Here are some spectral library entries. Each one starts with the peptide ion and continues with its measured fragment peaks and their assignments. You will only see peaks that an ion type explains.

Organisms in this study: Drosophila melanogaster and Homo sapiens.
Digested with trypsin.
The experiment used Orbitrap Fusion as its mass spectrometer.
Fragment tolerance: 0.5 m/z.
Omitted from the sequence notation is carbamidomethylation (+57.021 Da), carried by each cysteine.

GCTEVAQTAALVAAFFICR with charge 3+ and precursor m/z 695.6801
120.06 19 imm F
175.11 12 y1
218.05 14 b2
318.10 9 y2-NH3
335.13 13 y2
371.84 9 y5^2+
448.20 34 y3
449.23 4 y3 iso1
450.66 15 b9-H2O^2+
459.70 7 b9^2+
495.26 12 b10^2+
529.15 6 b5-H2O
547.14 6 b5
551.88 7 b11^2+
592.34 6 b12-H2O^2+
595.21 50 y4
596.17 13 y4 iso1
601.32 7 b12^2+
618.18 5 b6
742.27 69 y5
743.24 20 y5 iso1
813.31 67 y6
814.28 21 y6 iso1
884.34 100 y7
885.30 33 y7 iso1
918.26 5 b9
971.32 12 b10-H2O
972.26 6 b10-H2O iso1
983.40 39 y8
984.38 17 y8 iso1
989.30 20 b10
990.30 8 b10 iso1
1084.38 6 b11-H2O
1096.51 12 y9
1097.44 4 y9 iso1
1102.40 14 b11
1103.39 5 b11 iso1
1167.48 10 y10
Estimated confidence: 99%

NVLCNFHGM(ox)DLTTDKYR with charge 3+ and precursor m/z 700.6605
175.10 8 y1
186.16 100 a2
214.12 34 b2
327.20 8 b3
338.16 4 y2
448.81 5 y7^2+
466.26 15 y3
467.22 5 y3 iso1
629.78 11 y15^3+
676.92 13 y11^2+
682.26 8 y5
750.46 6 y12^2+
783.31 12 y6
784.38 5 y6 iso1
807.58 11 y13^2+
878.47 12 y14-H2O^2+ or y7-H2O
887.55 42 y14^2+
896.40 8 y7
897.40 4 y7 iso1
944.09 67 y15^2+
1011.42 4 y8
Estimated confidence: 99%

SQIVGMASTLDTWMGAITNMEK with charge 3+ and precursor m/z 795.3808
130.03 12 y1-NH3
147.06 5 y1
159.05 64 imm W
199.02 6 b2-NH3
216.10 78 b2
258.05 5 y2-H2O
276.12 5 y2
329.15 43 b3
407.16 15 y3
428.15 12 b4
485.28 6 b5
497.79 5 y9^2+
521.11 20 y4
522.11 5 y4 iso1
598.14 7 b6-H2O
616.22 9 b6
622.15 38 y5
623.22 10 y5 iso1
669.18 6 b7-H2O
670.18 6 b7-NH3
687.40 14 b7
735.21 24 y6
736.34 8 y6 iso1
756.24 6 b8-H2O
774.22 5 b8
806.22 17 y7
863.28 100 y8
864.27 33 y8 iso1
994.34 45 y9
995.33 10 y9 iso1
1180.46 14 y10
1181.38 8 y10 iso1
1186.51 6 b12-H2O
1204.44 7 b12
Estimated confidence: 99%

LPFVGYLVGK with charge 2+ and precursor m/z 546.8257
120.06 15 imm F
136.04 4 imm Y
147.07 7 y1
183.13 21 a2
186.11 5 y2-H2O
204.09 16 y2
211.09 19 b2
303.15 13 y3
358.15 8 b3
416.21 6 y4
429.21 3 a4
457.21 3 b4
490.38 100 y9^2+
579.21 4 y5
636.29 37 y6
637.28 12 y6 iso1
677.25 9 b6
678.11 3 b6 iso1
735.33 48 y7
736.35 15 y7 iso1
882.40 41 y8
883.40 20 y8 iso1
979.42 16 y9
980.46 7 y9 iso1
Estimated confidence: 99%

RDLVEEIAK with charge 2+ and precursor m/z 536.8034
129.28 68 a1 or y1-H2O
147.21 49 y1
200.25 11 y2-H2O
218.25 52 y2
272.23 7 b2
331.33 13 y3
385.33 4 b3
460.29 8 y4
484.33 12 b4
485.34 4 b4 iso1
589.23 3 y5
613.33 27 b5
614.33 7 b5 iso1
714.35 10 a6
725.29 5 b6-NH3
742.32 100 b6
743.30 34 b6 iso1
801.42 4 y7
838.35 4 b7-NH3
855.36 45 b7
856.33 19 b7 iso1
898.40 17 y8-H2O or a8
926.37 39 b8
927.36 19 b8 iso1
Estimated confidence: 99%